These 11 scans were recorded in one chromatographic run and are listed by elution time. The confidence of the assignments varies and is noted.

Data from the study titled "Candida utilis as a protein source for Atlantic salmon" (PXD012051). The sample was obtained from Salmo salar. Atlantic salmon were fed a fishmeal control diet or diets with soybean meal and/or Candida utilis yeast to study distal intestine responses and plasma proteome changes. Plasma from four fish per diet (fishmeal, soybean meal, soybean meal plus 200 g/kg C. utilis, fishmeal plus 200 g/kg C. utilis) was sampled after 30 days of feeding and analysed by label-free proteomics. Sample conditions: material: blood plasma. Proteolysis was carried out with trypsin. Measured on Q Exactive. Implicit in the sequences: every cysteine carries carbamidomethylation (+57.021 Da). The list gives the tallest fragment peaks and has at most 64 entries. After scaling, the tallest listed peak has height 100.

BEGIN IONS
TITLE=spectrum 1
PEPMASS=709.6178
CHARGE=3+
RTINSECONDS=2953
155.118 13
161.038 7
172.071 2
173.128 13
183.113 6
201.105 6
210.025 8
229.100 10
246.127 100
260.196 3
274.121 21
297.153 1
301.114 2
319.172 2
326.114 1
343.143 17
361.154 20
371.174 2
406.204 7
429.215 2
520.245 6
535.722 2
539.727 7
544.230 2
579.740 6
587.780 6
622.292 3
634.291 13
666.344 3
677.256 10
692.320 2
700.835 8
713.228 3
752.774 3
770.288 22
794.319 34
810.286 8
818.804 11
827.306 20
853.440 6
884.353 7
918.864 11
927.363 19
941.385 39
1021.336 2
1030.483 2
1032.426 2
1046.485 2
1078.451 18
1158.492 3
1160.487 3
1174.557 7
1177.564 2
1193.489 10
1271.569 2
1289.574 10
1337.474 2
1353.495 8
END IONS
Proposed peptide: CLSLNGECDHFCNNSGSR
Match probability: 0.75
Other contenders: something unlisted, 0.25
Labelled peaks: [(246.127, "a2"), (941.385, "y8"), (794.319, "y7"), (770.288, "y13^2+"), (274.121, "b2"), (361.154, "b3"), (827.306, "y14^2+"), (927.363, "y16^2+"), (1078.451, "y9"), (343.143, "b3-H2O"), (634.291, "y6"), (818.804, "y14-NH3^2+"), (918.864, "y16-NH3^2+"), (1193.489, "y10"), (677.256, "y11^2+"), (1353.495, "y11"), (539.727, "y9^2+"), (406.204, "y4"), (520.245, "y5"), (301.114, "int. NGE"), (172.071, "int. NG"), (319.172, "y3")]

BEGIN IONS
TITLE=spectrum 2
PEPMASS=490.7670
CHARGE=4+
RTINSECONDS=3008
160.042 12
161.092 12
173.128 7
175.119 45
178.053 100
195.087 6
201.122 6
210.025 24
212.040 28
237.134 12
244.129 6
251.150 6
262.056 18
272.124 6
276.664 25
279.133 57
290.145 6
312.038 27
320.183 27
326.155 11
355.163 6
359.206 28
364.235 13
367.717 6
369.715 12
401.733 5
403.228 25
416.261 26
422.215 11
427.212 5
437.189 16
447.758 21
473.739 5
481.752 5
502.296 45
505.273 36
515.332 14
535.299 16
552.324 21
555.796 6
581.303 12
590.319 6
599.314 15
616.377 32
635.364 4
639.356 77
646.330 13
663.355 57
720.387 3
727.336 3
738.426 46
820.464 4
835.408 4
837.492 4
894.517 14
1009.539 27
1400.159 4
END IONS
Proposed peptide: IIHGNQVSTN[Deamidated]GVVHVIDR picked at isotope +1
Match probability: 0.90
Labelled peaks: [(639.356, "y5"), (663.355, "b6"), (738.426, "y6"), (175.119, "y1"), (502.296, "y4"), (505.273, "y9^2+"), (320.183, "y5^2+"), (1009.539, "y9"), (403.228, "y3"), (447.758, "y8^2+"), (437.189, "int. HGNQ"), (535.299, "b5"), (599.314, "y11^2+"), (894.517, "y8"), (646.330, "b6-NH3"), (364.235, "b3"), (237.134, "int. VH"), (369.715, "y6^2+"), (422.215, "int. IHGN"), (272.124, "int. N[Deamidated]GV"), (251.150, "int. IH"), (195.087, "int. HG"), (555.796, "y10^2+"), (290.145, "y2"), (635.364, "a6"), (837.492, "y7"), (820.464, "y7-NH3")]

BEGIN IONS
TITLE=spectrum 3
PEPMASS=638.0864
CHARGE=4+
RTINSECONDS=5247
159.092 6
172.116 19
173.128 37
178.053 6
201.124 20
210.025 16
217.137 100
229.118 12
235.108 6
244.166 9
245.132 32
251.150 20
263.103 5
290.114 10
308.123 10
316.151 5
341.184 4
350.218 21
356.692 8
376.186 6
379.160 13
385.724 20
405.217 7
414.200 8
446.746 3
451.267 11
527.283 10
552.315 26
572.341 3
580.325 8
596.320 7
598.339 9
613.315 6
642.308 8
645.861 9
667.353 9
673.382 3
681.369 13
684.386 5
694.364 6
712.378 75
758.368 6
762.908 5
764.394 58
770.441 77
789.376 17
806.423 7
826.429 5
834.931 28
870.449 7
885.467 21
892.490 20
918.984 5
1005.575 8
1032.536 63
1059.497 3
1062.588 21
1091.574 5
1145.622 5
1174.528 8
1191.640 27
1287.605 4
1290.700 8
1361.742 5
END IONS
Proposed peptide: IHVTFNPAGSYAVEGLKPDTLYR picked at isotope +1
Match probability: 0.99
Labelled peaks: [(712.378, "b6"), (764.394, "y6"), (173.128, "int. VT-CO"), (834.931, "y15^2+"), (1191.640, "y10"), (552.315, "y4"), (350.218, "b3"), (1062.588, "y9"), (201.124, "int. VT"), (251.150, "b2"), (892.490, "y7"), (379.160, "int. AGSY"), (681.369, "y12^2+"), (229.118, "int. VE"), (451.267, "b4"), (290.114, "int. GSY-H2O"), (308.123, "int. GSY"), (598.339, "b5"), (645.861, "y11^2+"), (1290.700, "y11"), (356.692, "b6^2+"), (580.325, "b5-H2O"), (1005.575, "y8"), (870.449, "y16^2+"), (596.320, "y10^2+"), (806.423, "y14^2+"), (405.217, "b7^2+"), (235.108, "int. YA"), (694.364, "b6-H2O"), (684.386, "a6"), (762.908, "y13^2+"), (1361.742, "y12"), (826.429, "y15-NH3^2+"), (918.984, "y17^2+"), (341.184, "int. KPD"), (446.746, "y7^2+")]

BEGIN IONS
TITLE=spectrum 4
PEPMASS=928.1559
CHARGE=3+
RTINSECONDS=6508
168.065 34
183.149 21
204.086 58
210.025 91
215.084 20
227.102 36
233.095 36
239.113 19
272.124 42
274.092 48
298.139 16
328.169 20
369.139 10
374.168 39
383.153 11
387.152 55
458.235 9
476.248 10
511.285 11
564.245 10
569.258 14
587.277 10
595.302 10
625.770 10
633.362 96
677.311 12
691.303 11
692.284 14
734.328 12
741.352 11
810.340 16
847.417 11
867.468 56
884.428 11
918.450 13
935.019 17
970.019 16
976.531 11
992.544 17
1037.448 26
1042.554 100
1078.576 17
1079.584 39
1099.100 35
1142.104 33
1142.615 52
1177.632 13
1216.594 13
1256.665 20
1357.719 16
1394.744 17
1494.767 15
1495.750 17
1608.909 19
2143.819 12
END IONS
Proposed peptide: N[Deamidated]GVDLSIGSALFLHNTFKPHPEFLK
Match probability: 0.85
Other contenders: something unlisted, 0.15
Labelled peaks: [(633.362, "y5"), (867.468, "y7"), (387.152, "b4"), (1142.615, "y9"), (272.124, "b3"), (374.168, "int. PEF"), (1142.104, "y20^2+"), (970.019, "y16^2+"), (1357.719, "y11"), (1494.767, "y12"), (569.258, "b6-H2O"), (587.277, "b6"), (369.139, "b4-H2O")]

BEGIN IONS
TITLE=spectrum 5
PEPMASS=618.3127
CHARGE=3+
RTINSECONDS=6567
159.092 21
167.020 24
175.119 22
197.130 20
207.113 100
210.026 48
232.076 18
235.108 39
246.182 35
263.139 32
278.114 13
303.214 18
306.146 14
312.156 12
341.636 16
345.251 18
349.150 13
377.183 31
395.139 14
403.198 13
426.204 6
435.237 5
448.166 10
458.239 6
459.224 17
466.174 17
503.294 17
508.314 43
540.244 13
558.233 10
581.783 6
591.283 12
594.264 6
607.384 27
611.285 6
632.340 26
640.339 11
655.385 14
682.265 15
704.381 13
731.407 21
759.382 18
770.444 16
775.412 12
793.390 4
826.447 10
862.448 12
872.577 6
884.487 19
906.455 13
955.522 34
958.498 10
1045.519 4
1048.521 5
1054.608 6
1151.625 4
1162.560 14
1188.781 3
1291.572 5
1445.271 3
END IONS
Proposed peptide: SFACFSPVANYVYVVK picked at isotope +2
Match probability: 0.99
Labelled peaks: [(207.113, "a2"), (508.314, "y4"), (235.108, "b2"), (246.182, "y2"), (955.522, "y8"), (377.183, "int. NYV"), (607.384, "y5"), (884.487, "y7"), (345.251, "y3"), (466.174, "b4"), (770.444, "y6"), (682.265, "b6-H2O"), (395.139, "int. CFS"), (306.146, "b3"), (349.150, "int. ANY"), (540.244, "int. NYVY"), (448.166, "b4-H2O"), (1054.608, "y9"), (426.204, "int. YVY")]

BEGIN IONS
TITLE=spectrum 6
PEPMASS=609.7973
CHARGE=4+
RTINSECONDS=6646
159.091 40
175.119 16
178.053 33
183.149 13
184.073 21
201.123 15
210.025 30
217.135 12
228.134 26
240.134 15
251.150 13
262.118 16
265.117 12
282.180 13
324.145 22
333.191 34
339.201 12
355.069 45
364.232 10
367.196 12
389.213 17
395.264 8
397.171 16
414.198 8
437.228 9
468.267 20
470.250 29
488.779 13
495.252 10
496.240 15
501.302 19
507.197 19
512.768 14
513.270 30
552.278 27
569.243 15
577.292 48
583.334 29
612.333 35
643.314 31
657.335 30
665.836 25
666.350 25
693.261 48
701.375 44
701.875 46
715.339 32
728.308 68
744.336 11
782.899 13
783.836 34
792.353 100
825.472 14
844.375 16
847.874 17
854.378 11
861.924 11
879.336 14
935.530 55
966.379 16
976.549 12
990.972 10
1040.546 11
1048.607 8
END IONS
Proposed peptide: VQEVGVLQPAAISVYEYYNQK with a calcium ion in place of two protons (+37.947 Da) (unlocalised)
Match probability: 0.40
Other contenders: something unlisted, 0.60
Labelled peaks: [(792.353, "y13^2+"), (612.333, "b6"), (783.836, "y13-NH3^2+"), (715.339, "y5"), (513.270, "b5"), (552.278, "y4"), (228.134, "b2"), (389.213, "y3"), (847.874, "y14-NH3^2+"), (496.240, "b5-NH3"), (240.134, "int. PAA"), (339.201, "int. LQP"), (990.972, "y17^2+"), (495.252, "b5-H2O"), (414.198, "int. QEVG")]

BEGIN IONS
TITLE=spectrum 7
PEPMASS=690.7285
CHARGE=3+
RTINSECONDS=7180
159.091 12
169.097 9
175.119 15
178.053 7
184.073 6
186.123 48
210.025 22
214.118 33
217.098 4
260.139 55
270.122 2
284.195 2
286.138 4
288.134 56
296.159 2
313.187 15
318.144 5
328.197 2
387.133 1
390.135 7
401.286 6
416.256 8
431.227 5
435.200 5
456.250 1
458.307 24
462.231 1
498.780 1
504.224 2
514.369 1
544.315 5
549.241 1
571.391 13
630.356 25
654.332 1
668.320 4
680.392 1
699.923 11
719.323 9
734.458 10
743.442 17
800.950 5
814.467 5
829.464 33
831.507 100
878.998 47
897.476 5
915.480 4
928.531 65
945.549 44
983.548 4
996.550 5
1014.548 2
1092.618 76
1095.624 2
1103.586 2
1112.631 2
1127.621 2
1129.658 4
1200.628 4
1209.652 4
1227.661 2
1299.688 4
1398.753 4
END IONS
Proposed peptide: NVVVGSDRISLSVLGDILGR picked at isotope +1
Match probability: 0.99
Labelled peaks: [(928.531, "y18^2+"), (186.123, "a2"), (878.998, "y17^2+"), (214.118, "b2"), (829.464, "y16^2+"), (630.356, "y6"), (458.307, "y4"), (743.442, "y7"), (175.119, "y1"), (313.187, "b3"), (699.923, "y13^2+"), (800.950, "y15^2+"), (1129.658, "y11"), (1209.652, "b12-H2O"), (286.138, "int. LGD"), (1227.661, "b12"), (296.159, "b3-NH3"), (1112.631, "y11-NH3"), (284.195, "int. ILG"), (328.197, "y3-NH3")]

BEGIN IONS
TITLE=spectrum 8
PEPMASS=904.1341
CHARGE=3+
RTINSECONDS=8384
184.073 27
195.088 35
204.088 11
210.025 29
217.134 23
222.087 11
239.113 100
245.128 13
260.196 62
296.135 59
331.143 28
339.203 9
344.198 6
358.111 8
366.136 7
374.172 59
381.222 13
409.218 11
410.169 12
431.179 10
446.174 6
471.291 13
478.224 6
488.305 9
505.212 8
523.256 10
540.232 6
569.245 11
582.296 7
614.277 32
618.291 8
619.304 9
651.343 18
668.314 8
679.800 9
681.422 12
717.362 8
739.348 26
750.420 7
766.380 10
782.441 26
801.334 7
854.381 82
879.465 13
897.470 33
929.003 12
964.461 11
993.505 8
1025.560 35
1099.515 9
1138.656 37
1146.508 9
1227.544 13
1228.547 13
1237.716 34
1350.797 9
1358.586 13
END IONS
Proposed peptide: THGICVADPFEMIVLKDFFIDLK picked at isotope +2
Match probability: 0.99
Labelled peaks: [(239.113, "b2"), (854.381, "b8"), (260.196, "y2"), (296.135, "b3"), (374.172, "int. PFE"), (1138.656, "y9"), (195.088, "int. HG"), (1025.560, "y8"), (1237.716, "y10"), (897.470, "y7"), (614.277, "b11^2+"), (331.143, "int. GIC"), (782.441, "y6"), (739.348, "b7"), (217.134, "int. PF-CO"), (245.128, "int. PF"), (1358.586, "b12"), (381.222, "a4"), (1228.547, "b11 iso1"), (1227.544, "b11"), (410.169, "int. DFF"), (569.245, "b5"), (409.218, "b4"), (523.256, "int. DFFI"), (1350.797, "y11"), (679.800, "b12^2+"), (488.305, "y4"), (505.212, "int. PFEM"), (668.314, "b6"), (717.362, "int. PFEMIV"), (618.291, "int. PFEMI"), (344.198, "int. MIV")]

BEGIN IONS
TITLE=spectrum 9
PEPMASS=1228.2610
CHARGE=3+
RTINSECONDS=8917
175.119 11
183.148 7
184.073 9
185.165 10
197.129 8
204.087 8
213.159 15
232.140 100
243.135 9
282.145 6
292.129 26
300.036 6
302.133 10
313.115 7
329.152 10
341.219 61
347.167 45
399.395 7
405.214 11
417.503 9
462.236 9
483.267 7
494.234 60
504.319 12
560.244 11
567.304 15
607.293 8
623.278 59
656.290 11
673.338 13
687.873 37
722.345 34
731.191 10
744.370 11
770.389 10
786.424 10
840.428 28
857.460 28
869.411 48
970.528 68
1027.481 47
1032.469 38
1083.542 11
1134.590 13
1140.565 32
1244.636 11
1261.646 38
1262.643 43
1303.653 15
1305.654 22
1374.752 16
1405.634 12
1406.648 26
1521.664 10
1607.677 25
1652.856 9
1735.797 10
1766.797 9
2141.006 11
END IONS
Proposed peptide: LPYGNQLALYQILEASTAQSDSGTQYFVEFN[Deamidated]GR picked at isotope +1
Match probability: 0.90
Labelled peaks: [(232.140, "y2"), (970.528, "b9"), (494.234, "y4"), (623.278, "y5"), (869.411, "y7"), (347.167, "y3"), (1262.643, "b11 iso1"), (1032.469, "y8"), (1261.646, "b11"), (722.345, "y6"), (840.428, "b8-NH3"), (857.460, "b8"), (1406.648, "y12 iso1"), (292.129, "int. YQ"), (1607.677, "y14"), (1374.752, "b12"), (673.338, "b6"), (1405.634, "y12"), (405.214, "int. LYQ"), (175.119, "y1"), (560.244, "int. PYGNQ"), (1244.636, "b11-NH3"), (786.424, "b7"), (243.135, "int. LE"), (183.148, "a2")]

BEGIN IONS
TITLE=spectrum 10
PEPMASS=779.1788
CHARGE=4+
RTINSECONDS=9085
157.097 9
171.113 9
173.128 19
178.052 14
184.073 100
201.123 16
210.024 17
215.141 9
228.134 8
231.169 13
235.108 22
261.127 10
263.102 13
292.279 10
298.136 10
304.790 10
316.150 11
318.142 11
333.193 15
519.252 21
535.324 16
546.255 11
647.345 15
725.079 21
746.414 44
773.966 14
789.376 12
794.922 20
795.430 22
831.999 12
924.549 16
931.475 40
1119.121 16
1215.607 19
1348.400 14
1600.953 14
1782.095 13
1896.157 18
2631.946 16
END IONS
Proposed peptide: VTDFLTSLPPNLLLM[Oxidation]LINAVHFKGEWK picked at isotope +1
Match probability: 0.75
Other contenders: VTDFLTSLPPN[Deamidated]LLLM[Oxidation]LINAVHFKGEWK, 0.10
Labelled peaks for the first candidate: [(931.475, "y7"), (795.430, "y13^2+ iso1"), (519.252, "y4"), (794.922, "y13^2+"), (173.128, "a2"), (1215.607, "y10"), (535.324, "int. PPNLL"), (201.123, "b2"), (333.193, "y2"), (647.345, "y5"), (316.150, "b3"), (298.136, "b3-H2O")]

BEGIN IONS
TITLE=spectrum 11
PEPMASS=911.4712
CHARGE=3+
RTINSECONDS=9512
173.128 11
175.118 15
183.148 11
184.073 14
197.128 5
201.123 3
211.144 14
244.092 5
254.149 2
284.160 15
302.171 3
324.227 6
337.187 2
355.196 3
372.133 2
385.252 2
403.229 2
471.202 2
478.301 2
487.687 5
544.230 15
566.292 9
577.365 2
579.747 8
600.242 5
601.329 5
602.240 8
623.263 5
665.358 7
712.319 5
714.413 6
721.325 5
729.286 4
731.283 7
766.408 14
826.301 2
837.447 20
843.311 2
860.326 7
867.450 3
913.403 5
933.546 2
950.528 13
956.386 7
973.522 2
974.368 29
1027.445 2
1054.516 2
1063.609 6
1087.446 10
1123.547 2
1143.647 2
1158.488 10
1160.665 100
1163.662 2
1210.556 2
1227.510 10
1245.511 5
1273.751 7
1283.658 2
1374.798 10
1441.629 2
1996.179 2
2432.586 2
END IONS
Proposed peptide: MPGGCVEQ[Deamidated]NLASITLPLIATVYLDR
Match probability: 0.85
Other contenders: MPGGCVEQN[Deamidated]LASITLPLIATVYLDR, 0.15
Labelled peaks for the first candidate: [(1160.665, "y10"), (974.368, "b9"), (837.447, "y7"), (284.160, "int. SIT-H2O"), (175.118, "y1"), (766.408, "y6"), (211.144, "int. LP"), (950.528, "y8"), (173.128, "int. SI-CO"), (183.148, "int. LP-CO"), (1227.510, "b12-H2O"), (1374.798, "y12"), (1087.446, "b10"), (1158.488, "b11"), (566.292, "y4"), (602.240, "b6"), (731.283, "b7"), (665.358, "y5"), (860.326, "b8"), (1273.751, "y11"), (1063.609, "y9"), (324.227, "int. LPL"), (1245.511, "b12"), (244.092, "int. Q[Deamidated]N"), (600.242, "int. PGGCVE"), (302.171, "int. SIT"), (201.123, "int. SI"), (471.202, "int. PGGCV"), (1441.629, "b14-H2O"), (1143.647, "y10-NH3"), (403.229, "y3"), (372.133, "int. PGGC")]